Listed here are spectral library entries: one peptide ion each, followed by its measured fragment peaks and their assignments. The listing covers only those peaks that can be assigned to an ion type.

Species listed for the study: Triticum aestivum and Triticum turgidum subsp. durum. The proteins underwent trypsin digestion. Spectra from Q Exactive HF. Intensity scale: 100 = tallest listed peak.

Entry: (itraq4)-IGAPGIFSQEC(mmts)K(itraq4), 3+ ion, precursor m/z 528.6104
101.07	15	Imm-Q
120.08	100	Imm-F
145.11	68	tag ion
291.21	78	y1
340.16	6	y4-18(2+)
358.26	10	a3
386.25	50	b3
440.21	28	y2
540.32	68	b5
551.24	17	y3-18
569.25	17	y3
625.42	25	a6
653.40	38	b6
680.29	18	y4-17
784.34	16	y5
How sure: 99%

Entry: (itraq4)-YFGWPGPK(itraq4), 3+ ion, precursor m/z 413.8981
120.08	5	Imm-F
136.08	16	Imm-Y
145.11	30	tag ion
159.09	25	Imm-W
194.64	6	y2(2+)
271.68	10	y4(2+)
280.18	5	a1
291.21	100	y1
308.17	13	b1
388.27	43	y2
445.29	43	y3
455.24	5	b2
512.27	31	b3
542.34	14	y4
698.34	6	b4
How sure: 99%

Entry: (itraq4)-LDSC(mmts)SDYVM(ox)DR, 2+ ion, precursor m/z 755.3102
136.08	8	Imm-Y
145.11	59	tag ion
175.12	48	y1
230.20	17	a1
258.19	10	b1
373.22	27	b2
460.24	10	b3
609.23	10	b4
635.31	58	y5-64
699.31	12	y5
811.30	49	b6
986.36	18	y8-64
1073.40	41	y9-64
1188.42	50	y10-64
1509.61	100	prec
How sure: 99%

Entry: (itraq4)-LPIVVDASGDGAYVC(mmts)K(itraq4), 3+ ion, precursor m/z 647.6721
136.08	44	Imm-Y
145.06	5	internal SG
145.11	19	tag ion
159.08	4	internal AS
173.06	5	internal GD
183.15	4	internal PI-28
187.07	4	internal DA
211.14	8	internal PI
215.10	13	internal VD
230.08	4	internal GDG
230.20	7	a1
235.14	10	internal YV-28
244.09	3	internal DGA
258.19	19	b1
260.09	5	internal SGD
263.14	3	internal YV
291.21	29	y1
292.13	3	internal GAY
310.21	10	internal PIV
314.17	5	internal VVD
317.11	5	internal SGDG
331.12	3	internal DASG
409.28	4	internal PIVV
440.21	100	y2
440.33	8	a3
468.33	57	b3
524.31	9	internal PIVVD
539.28	65	y3
539.40	9	a4
567.40	92	b4
666.47	48	b5
702.34	67	y4
773.38	11	y5
781.49	67	b6
830.40	24	y6
852.53	25	b7
921.55	7	b8-18
939.56	5	b8
945.43	9	y7
978.57	6	b9-18
1002.45	15	y8
1089.48	9	y9
1111.61	5	b10
1168.63	16	b11
1221.65	3	b12-18
1239.67	12	b12
How sure: 99%

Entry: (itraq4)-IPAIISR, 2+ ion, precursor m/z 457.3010
112.09	1	Imm-R-17
141.10	1	internal PA-28
145.11	34	tag ion
169.10	8	internal PA
175.12	7	y1
230.20	9	a1
245.12	2	y2-17
258.19	6	b1
262.15	2	y2
282.18	10	internal PAI
328.71	2	y6(2+)
358.21	2	y3-17
375.24	2	y3
395.27	3	internal PAII
426.28	3	b3
488.32	3	y4
539.36	1	b4
559.36	5	y5
638.40	3	y6-18
639.38	4	y6-17
656.41	100	y6
913.59	11	prec
How sure: 99%

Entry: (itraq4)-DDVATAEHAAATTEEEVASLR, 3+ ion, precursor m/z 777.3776
110.07	65	Imm-H
145.11	29	tag ion
158.09	19	y1-17
375.16	20	b2
474.23	16	b3
545.27	16	b4
628.31	17	b5-18
717.35	16	b6
803.43	15	y7
983.45	100	b8
1033.52	34	y9
1054.49	53	b9
1125.53	47	b10
1134.56	42	y10
1196.56	17	b11
1205.60	49	y11
1276.63	55	y12
1347.68	34	y13
How sure: 99%